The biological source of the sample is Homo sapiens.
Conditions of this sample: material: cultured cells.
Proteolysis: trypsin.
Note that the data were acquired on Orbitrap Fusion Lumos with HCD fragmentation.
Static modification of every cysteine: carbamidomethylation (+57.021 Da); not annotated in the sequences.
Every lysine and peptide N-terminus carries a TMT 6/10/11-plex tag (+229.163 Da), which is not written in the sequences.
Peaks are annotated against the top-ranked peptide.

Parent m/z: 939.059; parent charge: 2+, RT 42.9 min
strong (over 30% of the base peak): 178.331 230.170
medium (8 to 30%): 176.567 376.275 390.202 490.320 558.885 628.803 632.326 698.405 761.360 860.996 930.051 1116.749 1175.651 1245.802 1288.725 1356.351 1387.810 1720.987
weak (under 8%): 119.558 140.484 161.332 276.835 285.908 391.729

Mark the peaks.
230.170 cleaved tag, 376.275 y1, 390.202 b1, 490.320 y2, 558.885 y6 2+, 632.326 b3, 761.360 b4, 930.051 precursor-H2O 2+, 1116.749 y6, 1175.651 b6, 1245.802 y7, 1288.725 b7, 1387.810 b8

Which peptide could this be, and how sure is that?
{"CLEEGKLVNK": 0.99}

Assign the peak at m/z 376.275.
m/z 376.275 is due to y1, that is, the last residue (K), charge 1+.

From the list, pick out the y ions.
y1, y2, y6 and y7.

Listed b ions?
b1, b3, b4, b6, b7 and b8.

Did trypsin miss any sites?
1 found, after K6.